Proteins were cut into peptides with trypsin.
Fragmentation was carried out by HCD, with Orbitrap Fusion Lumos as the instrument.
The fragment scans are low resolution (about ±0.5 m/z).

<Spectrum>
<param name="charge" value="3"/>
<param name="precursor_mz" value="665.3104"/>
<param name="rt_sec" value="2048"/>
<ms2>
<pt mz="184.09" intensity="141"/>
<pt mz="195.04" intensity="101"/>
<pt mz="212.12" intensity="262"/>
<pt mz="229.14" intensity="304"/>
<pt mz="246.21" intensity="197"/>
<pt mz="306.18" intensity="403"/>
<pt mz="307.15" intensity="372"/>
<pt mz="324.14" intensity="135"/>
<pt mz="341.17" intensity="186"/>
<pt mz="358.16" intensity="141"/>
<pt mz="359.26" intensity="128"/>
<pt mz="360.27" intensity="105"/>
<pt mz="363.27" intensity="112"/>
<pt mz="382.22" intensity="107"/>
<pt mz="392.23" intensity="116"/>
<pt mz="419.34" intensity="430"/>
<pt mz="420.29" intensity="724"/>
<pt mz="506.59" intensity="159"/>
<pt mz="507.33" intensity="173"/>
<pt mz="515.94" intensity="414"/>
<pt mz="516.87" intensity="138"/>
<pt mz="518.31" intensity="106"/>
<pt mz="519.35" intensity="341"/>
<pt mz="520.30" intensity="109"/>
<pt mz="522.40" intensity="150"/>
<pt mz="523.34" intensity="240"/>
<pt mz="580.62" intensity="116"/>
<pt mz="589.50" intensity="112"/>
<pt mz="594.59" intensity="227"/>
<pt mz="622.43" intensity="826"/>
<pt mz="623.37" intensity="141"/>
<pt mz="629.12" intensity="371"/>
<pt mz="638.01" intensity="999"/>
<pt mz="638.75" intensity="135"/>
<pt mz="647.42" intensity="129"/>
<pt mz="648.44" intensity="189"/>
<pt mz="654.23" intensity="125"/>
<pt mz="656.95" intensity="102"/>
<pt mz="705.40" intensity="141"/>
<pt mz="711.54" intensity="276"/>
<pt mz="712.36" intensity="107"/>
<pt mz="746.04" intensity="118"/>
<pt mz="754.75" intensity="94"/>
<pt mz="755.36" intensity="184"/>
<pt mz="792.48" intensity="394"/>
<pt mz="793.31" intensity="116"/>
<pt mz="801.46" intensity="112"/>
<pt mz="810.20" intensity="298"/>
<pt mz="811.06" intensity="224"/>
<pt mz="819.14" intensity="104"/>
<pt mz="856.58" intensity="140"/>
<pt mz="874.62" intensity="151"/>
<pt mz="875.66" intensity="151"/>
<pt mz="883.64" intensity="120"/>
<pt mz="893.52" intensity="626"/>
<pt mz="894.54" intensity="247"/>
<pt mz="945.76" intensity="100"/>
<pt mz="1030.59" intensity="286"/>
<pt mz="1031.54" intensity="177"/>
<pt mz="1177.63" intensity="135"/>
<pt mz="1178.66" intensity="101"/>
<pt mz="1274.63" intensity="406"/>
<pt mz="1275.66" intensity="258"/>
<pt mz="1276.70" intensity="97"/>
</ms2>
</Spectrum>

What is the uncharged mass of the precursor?
The neutral mass is 1992.909 Da, from (m/z − 1.00728) × 3.

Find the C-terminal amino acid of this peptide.
R, that is, arginine.

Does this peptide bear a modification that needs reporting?
No.

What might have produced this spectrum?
{"NNEQSFPFHTSWGVSTR": 0.98}

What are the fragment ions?
* 638.01 = y_11^2
* 893.52 = y_8
* 515.94 = y_9^2
* 1274.63 = y_11
* 792.48 = y_7
* 519.35 = y_5
* 229.14 = b_2
* 1030.59 = y_9
* 711.54 = y_12^2
* 212.12 = b_2-NH3
* 1275.66 = y_11 isotope
* 894.54 = y_8 isotope
* 341.17 = b_3-NH3
* 1031.54 = y_9 isotope
* 874.62 = y_15-H2O^2
* 705.40 = y_6
* 358.16 = b_3
* 1177.63 = y_10
* 883.64 = y_15^2
* 746.04 = y_13-H2O^2
* 793.31 = y_7 isotope
* 363.27 = y_3
* 589.50 = y_10^2 or y_15^3
* 520.30 = y_5 isotope
* 819.14 = y_14^2
* 1178.66 = y_10 isotope